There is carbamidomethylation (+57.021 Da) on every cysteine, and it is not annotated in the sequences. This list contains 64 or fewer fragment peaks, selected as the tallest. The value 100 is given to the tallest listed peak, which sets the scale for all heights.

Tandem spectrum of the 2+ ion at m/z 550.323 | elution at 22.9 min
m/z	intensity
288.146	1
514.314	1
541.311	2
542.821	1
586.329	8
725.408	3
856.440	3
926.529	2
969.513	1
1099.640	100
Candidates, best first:
- LLMRPSVQR (confidence 0.60)
Precursor neutral mass: 1098.631 Da
Peak identities:
586.329 y5
514.314 b4
725.408 y6-NH3
856.440 y7-NH3
969.513 y8-NH3
541.311 p-H2O^2
1099.640 p

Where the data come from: The sample under study is from Caulobacter vibrioides NA1000. Recorded for this sample: strain: NA1000; material: whole cells. Protease: trypsin. Mass spectrometer: timsTOF Pro.